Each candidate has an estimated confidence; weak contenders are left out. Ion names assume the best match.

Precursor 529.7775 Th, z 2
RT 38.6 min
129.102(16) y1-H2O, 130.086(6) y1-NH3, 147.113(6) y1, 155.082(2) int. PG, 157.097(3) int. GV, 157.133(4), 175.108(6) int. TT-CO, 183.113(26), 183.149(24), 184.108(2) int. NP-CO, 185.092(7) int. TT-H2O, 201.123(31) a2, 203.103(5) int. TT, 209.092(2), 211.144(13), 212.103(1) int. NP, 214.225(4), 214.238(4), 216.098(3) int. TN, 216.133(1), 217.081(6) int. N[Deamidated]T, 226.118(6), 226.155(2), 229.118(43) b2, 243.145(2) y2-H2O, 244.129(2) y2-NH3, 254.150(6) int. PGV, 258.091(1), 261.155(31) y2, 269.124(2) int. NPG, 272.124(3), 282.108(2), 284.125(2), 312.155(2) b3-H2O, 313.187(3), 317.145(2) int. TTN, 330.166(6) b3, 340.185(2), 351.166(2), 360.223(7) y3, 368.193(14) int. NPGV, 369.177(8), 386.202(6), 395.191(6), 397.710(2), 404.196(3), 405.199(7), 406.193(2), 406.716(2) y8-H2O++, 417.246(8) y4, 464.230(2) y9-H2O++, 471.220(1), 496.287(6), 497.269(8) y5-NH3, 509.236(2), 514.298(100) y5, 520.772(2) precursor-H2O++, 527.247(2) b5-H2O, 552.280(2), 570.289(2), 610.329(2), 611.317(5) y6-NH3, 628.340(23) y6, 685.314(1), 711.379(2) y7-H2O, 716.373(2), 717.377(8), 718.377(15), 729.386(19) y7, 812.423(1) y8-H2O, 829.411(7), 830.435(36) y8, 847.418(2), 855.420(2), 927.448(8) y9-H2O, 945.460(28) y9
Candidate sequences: {"LN[Deamidated]TTNPGVNK": "firm"}
Chemical formula: C44H75N13O17 | Calculated monoisotopic mass: 1057.5404 Da | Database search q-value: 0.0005 | Neutral mass: 1057.540 Da

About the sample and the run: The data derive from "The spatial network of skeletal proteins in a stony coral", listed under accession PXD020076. The biological material was derived from Stylophora pistillata. Sample conditions: material: skeleton (cleaned skeletal powder); treatment: BS3 cross-linking; extract: EDTA-soluble skeletal organic matrix. Proteolysis: trypsin. Instrument for these spectra: Q Exactive HF.